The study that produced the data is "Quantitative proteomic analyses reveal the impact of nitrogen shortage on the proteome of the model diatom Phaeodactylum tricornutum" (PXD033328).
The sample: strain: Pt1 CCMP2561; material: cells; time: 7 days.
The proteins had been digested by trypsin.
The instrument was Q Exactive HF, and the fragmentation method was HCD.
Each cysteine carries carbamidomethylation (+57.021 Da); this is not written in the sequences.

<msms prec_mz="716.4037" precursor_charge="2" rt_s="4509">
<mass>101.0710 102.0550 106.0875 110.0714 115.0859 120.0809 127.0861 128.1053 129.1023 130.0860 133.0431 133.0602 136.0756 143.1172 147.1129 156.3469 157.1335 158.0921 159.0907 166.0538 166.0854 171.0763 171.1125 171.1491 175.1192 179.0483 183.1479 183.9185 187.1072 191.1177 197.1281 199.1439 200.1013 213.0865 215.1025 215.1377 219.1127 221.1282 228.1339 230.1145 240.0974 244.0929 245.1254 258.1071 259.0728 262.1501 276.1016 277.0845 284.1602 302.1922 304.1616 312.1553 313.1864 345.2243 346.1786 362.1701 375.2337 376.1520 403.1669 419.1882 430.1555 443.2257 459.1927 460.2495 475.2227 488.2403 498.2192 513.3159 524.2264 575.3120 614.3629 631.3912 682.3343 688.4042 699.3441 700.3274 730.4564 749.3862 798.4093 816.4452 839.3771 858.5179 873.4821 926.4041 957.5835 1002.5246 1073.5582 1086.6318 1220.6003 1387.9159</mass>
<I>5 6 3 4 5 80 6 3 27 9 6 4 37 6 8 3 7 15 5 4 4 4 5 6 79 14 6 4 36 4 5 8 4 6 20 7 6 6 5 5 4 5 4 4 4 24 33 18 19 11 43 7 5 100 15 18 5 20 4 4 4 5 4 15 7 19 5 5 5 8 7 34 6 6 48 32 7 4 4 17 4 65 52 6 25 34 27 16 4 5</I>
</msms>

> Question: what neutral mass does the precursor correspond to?
1430.793 Da, calculated as (m/z − 1.00728) × 2.

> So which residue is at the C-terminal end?
R, arginine.

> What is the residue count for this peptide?
13 amino acid residues.

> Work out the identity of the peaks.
[(102.06, "Imm-E"), (120.08, "Imm-F"), (158.09, "y(1)-NH3"), (171.15, "a(2)"), (175.12, "y(1)"), (199.14, "b(2)"), (228.13, "int VGA"), (346.18, "b(3)"), (376.15, "int VM(ox)E"), (475.22, "b(4)"), (614.36, "y(5)-NH3"), (631.39, "y(5)"), (730.46, "y(6)"), (858.52, "y(8)"), (957.58, "y(9)"), (1086.63, "y(10)")]

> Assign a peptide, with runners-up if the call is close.
VVM(ox)EVGAVPIFVR [almost certain]

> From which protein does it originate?
Importin subunit alpha (PHATRDRAFT_29174, B7G5I4), residues 167 to 179.